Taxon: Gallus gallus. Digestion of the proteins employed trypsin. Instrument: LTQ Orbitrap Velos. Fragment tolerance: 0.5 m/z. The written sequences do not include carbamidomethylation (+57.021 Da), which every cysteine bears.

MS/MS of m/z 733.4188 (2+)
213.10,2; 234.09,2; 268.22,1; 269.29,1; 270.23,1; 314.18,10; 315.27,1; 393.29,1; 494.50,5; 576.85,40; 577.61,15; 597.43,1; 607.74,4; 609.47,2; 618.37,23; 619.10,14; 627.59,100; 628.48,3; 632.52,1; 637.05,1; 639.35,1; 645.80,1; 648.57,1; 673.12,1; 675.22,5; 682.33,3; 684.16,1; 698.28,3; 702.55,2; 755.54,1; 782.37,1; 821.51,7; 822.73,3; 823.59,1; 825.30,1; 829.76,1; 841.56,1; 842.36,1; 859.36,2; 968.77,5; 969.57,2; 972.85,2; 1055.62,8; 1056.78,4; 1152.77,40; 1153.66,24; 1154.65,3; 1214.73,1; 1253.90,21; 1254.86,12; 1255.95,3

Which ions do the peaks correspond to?
627.59 y11^2+ or b6-H2O, 1152.77 y10, 576.85 y10^2+, 1153.66 y10 isotope, 618.37 y11-H2O^2+, 1253.90 y11, 1254.86 y11 isotope, 314.18 b3, 1055.62 y9, 821.51 y7, 968.77 y8, 494.50 y4, 675.22 y12-H2O^2+, 1056.78 y9 isotope, 607.74 y5, 972.85 b9

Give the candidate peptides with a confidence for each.
VITPSFVDIFISK
Reliability: firm, 99%
Next best: none

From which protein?
Ig mu chain C region (P01875), residues 219 to 231; number of other genes with the same peptide: 1.

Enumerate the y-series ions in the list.
y4, y5, y7, y8, y9, y10 and y11.

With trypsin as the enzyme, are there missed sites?
There are none.

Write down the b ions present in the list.
b3 and b9.